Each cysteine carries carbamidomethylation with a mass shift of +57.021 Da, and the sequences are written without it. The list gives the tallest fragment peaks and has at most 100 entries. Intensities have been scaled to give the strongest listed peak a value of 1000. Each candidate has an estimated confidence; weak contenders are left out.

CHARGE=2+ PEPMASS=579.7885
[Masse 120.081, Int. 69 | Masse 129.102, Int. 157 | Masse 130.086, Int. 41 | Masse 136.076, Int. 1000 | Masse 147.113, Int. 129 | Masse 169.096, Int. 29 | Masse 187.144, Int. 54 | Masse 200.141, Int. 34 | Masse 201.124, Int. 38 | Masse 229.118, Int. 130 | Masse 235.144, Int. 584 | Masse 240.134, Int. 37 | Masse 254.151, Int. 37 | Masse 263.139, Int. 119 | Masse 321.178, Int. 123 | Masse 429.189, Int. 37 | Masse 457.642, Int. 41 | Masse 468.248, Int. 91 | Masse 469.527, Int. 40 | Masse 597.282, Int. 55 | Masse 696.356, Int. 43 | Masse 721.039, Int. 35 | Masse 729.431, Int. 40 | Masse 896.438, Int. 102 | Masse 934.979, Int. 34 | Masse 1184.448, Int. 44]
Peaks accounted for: y1 +K = 147.113; y3 +SS = 321.178; y4 +F = 468.248; y5 +E = 597.282; y6 +V = 696.356; y8 +EA = 896.438; b2 +YV = 263.139; y1-H2O = 129.102; y1-NH3 = 130.086; a2 = 235.144; internal VE-CO = 201.124; internal VE = 229.118; imm F = 120.081; imm Y = 136.076
Candidate: YVEAVEFSSK (prob. 0.99)
Calculated monoisotopic mass: 1157.5605 Da; Precursor error: +1.7 ppm; Share of listed intensity explained: 85%; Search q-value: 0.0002; Protein match: NHL repeat-containing protein (TPE_1926, S5ZVR2)

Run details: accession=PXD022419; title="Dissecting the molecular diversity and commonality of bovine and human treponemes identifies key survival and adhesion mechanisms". The digesting enzyme was trypsin. Note that the instrument was Q Exactive.